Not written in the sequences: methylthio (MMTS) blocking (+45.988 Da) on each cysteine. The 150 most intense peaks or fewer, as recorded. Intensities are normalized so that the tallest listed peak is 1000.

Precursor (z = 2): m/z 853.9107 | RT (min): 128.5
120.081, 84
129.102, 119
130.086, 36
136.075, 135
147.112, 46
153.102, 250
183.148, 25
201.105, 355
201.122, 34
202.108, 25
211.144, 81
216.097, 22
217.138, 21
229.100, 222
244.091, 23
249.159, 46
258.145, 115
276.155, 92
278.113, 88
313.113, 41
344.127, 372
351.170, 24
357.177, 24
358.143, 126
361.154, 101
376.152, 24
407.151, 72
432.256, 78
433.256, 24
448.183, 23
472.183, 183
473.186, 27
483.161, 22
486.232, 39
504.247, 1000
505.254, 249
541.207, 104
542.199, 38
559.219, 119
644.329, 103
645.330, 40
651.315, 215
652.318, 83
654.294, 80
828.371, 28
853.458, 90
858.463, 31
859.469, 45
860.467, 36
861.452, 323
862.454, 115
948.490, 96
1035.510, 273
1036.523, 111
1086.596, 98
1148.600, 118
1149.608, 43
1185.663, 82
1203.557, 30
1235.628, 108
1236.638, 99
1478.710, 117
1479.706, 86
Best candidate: PMDQSISSPLFPMEK
Estimated confidence: 99%
PTMs: none; Formula: C75H119N17O24S2; Error: +0.8 ppm; Bond coverage: 11 of 14; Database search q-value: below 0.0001; Taxon: Saccharomyces cerevisiae; Observed mass: 1705.807 Da
Ions assigned:
- imm(F), 120.081
- y1-H2O, 129.102
- y1-NH3, 130.086
- y1, 147.112
- internal PL-CO, 183.148
- a2, 201.105
- internal SI, 201.122
- a2 13C, 202.108
- internal PL, 211.144
- internal QS, 216.097
- b2, 229.100
- internal DQ, 244.091
- y2-H2O, 258.145
- y2, 276.155
- b3, 344.127
- internal PME, 358.143
- b4, 472.183
- b4 13C, 473.186
- y4-H2O, 486.232
- y4, 504.247
- y4 13C, 505.254
- b5-H2O, 541.207
- b5, 559.219
- y5, 651.315
- y5 13C, 652.318
- b6-H2O, 654.294
- y7, 861.452
- y7 13C, 862.454
- y8, 948.490
- y9, 1035.510
- y10, 1148.600
- y10 13C, 1149.608
- b11, 1203.557
- y11, 1235.628
- y11 13C, 1236.638
- y13, 1478.710
- y13 13C, 1479.706

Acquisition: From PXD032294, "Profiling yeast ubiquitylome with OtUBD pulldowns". The sample originates from Saccharomyces cerevisiae. The digesting enzyme was trypsin. Instrument | Q Exactive.